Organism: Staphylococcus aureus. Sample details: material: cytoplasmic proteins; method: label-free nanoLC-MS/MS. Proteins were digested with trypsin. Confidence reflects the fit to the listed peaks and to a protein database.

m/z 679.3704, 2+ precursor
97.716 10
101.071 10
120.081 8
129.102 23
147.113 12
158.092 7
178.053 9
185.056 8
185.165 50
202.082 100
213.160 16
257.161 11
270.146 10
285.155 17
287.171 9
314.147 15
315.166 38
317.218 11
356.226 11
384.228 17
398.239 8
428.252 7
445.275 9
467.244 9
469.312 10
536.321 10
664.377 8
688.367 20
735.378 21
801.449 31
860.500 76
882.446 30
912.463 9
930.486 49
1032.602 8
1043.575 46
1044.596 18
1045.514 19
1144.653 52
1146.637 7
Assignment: SNILELNEQGIK
ID confidence: 0.99
Molecular formula: C58H100N16O21 | Theoretical neutral mass: 1356.7249 Da | Precursor error: +1.0 ppm | Explained intensity: 44% | Bonds covered: 8 of 11 | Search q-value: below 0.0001 | Protein: Fructose-bisphosphate aldolase class 1 (fda, P67472) | Position in protein: 141-152 | Organism: Staphylococcus aureus | Measured neutral mass: 1356.726 Da | Residues whose order the peaks leave open: S1-N2, N7-E8, G10-I11
Peak annotations: 101.071 = immonium Q; 129.102 = y1-H2O; 147.113 = y1; 185.056 = b2-NH3; 202.082 = b2; 287.171 = a3; 315.166 = b3; 317.218 = y3; 428.252 = b4; 445.275 = y4; 688.367 = y6; 801.449 = y7; 930.486 = y8; 1043.575 = y9
Probably co-isolated: NAQYFGFTGTPR (2+), giving 314.147 = b3; 735.378 = y7; 882.446 = y8; 1045.514 = y9